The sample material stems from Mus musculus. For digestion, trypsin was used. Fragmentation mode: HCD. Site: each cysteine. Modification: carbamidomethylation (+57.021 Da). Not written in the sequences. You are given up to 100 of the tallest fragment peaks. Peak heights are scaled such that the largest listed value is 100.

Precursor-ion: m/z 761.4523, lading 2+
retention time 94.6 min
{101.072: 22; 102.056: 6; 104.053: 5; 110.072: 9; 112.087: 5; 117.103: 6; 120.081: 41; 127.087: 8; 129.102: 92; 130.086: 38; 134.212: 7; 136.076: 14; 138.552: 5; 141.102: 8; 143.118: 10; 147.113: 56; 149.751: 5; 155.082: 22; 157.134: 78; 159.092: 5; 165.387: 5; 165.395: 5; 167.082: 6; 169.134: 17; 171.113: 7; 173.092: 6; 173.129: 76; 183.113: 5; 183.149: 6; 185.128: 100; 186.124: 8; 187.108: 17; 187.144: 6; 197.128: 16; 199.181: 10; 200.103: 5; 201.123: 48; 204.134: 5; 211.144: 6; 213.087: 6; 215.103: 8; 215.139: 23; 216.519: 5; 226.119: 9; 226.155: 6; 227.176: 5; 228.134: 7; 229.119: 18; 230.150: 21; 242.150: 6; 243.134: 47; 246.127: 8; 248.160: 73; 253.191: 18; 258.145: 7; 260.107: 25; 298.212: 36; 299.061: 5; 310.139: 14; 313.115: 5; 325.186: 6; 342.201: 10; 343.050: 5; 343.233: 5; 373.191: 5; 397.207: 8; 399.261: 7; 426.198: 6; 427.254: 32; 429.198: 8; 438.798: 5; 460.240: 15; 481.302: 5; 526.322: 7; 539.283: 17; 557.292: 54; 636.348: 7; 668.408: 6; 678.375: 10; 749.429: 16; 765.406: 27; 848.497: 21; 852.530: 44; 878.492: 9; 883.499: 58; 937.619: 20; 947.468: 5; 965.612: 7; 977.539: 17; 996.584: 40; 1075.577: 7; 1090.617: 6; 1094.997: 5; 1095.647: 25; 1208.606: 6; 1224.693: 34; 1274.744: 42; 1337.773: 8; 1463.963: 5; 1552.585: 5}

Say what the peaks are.
147.11 y1
248.16 y2
460.24 y4
557.29 y5
883.50 y8
996.58 y9
1095.65 y10
1224.69 y11
1337.77 y12
185.13 b2
298.21 b3
427.25 b4
526.32 b5
852.53 b8
965.61 b9
1274.74 b12
129.10 y1-18
130.09 y1-17
230.15 y2-18
539.28 y5-18
157.13 a2
399.26 a4
937.62 a9
143.12 internal LG-28
171.11 internal LG
183.15 internal LP-28
199.18 internal LL-28
201.12 internal EV-28
211.14 internal LP
213.09 internal PD
215.14 internal LE-28
227.18 internal LL
229.12 internal EV
243.13 internal LE
310.14 internal PPD
342.20 internal LEV
102.06 Imm-E
112.09 Imm-R-17

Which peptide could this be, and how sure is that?
* ALLEVLGRLPPDTK (99%)

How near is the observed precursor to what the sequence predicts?
The calculated m/z comes out at 761.4536, for an error of -1.7 ppm.

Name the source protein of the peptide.
Hydroxyacylglutathione hydrolase, mitochondrial (Hagh, Q99KB8), residues 204 to 217.

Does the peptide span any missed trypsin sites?
Missed sites: 1, after R8.